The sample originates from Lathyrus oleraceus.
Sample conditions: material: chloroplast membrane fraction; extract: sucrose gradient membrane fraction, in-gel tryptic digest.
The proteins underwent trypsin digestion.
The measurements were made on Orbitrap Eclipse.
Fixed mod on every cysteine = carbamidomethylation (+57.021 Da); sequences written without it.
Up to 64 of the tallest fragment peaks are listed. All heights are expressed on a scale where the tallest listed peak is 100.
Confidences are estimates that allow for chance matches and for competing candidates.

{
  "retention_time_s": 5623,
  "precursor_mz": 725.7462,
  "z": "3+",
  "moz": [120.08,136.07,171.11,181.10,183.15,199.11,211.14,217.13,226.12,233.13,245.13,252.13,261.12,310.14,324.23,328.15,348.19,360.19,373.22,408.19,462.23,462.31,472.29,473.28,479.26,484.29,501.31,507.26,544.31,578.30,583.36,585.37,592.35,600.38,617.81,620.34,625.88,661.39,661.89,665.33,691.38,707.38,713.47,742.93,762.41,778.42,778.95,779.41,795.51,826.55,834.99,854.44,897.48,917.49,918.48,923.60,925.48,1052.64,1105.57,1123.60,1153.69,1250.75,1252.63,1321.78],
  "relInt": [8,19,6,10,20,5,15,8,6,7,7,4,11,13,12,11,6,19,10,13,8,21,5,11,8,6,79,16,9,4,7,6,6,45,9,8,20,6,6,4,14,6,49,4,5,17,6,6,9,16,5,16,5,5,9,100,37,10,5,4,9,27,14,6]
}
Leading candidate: FPYVIAYAPTEPLLVPTRK (prob. 98%)
Monoisotopic mass: 2174.2140 Da | Mass error: +1.3 ppm | Bond coverage: 14 of 18 | From protein: Protein COFACTOR ASSEMBLY OF COMPLEX C SUBUNIT B ccb3 (KIW84_065106, A0A9D4WDD6) | Taxon: Pisum sativum | Residues whose order the peaks leave open: F1-P2, P16-K19
Explained peaks: imm. F = 120.08, imm. Y = 136.07, int PT-CO = 171.11, int PT-H2O = 181.10, int PL-CO = 183.15, int PT = 199.11, int PL = 211.14, a2 = 217.13, int PY-CO = 233.13, b2 = 245.13, int PY = 261.12, int PTE-H2O = 310.14, int PLL = 324.23, int PTE = 328.15, int IAY = 348.19, int PYV = 360.19, b3 = 408.19, y8++ = 462.31, int PYVI = 473.28, a4 = 479.26, y4-NH3 = 484.29, y4 = 501.31, b4 = 507.26, int PYVIA = 544.31, y5-NH3 = 583.36, a5 = 592.35, y5 = 600.38, b5 = 620.34, y11++ = 625.88, y12++ = 661.39, y12++ iso1 = 661.89, b6 = 691.38, int PYVIAY = 707.38, y6 = 713.47, y13++ = 742.93, y7 = 826.55, y15++ = 834.99, b7 = 854.44, y8 = 923.60, b8 = 925.48, y9 = 1052.64, b10-H2O = 1105.57, y10 = 1153.69, y11 = 1250.75, b11 = 1252.63, y12 = 1321.78